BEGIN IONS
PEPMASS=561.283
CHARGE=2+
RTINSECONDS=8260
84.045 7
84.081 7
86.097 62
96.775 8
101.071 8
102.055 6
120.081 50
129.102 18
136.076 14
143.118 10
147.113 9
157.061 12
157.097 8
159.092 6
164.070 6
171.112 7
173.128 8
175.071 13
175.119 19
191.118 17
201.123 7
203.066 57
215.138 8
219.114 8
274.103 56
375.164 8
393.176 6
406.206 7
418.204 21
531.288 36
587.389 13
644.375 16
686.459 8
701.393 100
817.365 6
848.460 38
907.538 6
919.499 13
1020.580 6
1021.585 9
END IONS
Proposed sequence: SDAFGLINER
Confidence in the match: firm
Modifications: none; Share of listed intensity explained: 74%; Cleavages seen: 7 of 9; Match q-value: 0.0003; Peptide ends: one end was not made by the enzyme; Order not shown by the fragments: S1-D2, N8-E9
Matched peaks:
y1 +R 175.119
y3 +NE 418.204
y4 +I 531.288
y5 +L 644.375
y6 +G 701.393
y7 +F 848.460
y8 +A 919.499
b2 +SD 203.066
b3 +A 274.103
a2 175.071
int(GL-CO) 143.118
int(GL) 171.112
int(AF-CO) 191.118
int(AF) 219.114
E-H2O immonium 84.045
L/I immonium 86.097
E immonium 102.055
F immonium 120.081

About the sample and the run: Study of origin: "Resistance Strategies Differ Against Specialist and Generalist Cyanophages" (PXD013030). Protease for the digest: trypsin. The spectra come from Q Exactive, and fragmentation was by HCD.